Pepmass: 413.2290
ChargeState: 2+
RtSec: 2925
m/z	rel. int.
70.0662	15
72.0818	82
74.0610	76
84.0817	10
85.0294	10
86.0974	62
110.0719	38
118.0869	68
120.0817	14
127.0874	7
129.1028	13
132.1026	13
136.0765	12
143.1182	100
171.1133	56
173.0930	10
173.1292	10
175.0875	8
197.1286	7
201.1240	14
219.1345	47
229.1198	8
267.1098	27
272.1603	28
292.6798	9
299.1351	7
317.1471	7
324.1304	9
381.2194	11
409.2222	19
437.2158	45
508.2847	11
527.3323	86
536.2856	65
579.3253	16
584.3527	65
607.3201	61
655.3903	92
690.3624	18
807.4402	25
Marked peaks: 118.0869 [y1 +V], 219.1345 [y2 +T], 267.1098 [b2 +HE], 324.1304 [b3 +G], 437.2158 [b4 +L], 536.2856 [b5 +V], 607.3201 [b6 +A], 201.1240 [y2-H2O], 272.1603 [y3-H2O], 690.3624 [b7-H2O], 409.2222 [a4], 579.3253 [a6], 143.1182 [internal GL-CO], 171.1133 [internal GL], 173.0930 [internal AT], 72.0818 [V immonium], 74.0610 [T immonium], 86.0974 [L/I immonium], 110.0719 [H immonium]
Interpretation: HEGLVATV [high]
Modifications: none | Monoisotopic mass: 824.4392 Da | Bond coverage: 6 of 7 | From protein: Nuclear receptor corepressor 2 (NCOR2, Q9Y618) | Species: Homo sapiens | Observed mass: 824.443 Da | Order not shown by the fragments: H1-E2

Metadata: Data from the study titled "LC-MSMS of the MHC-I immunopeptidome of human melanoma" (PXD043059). The sample material stems from Homo sapiens. Undigested sample; no protease applied. Run on orbitrap.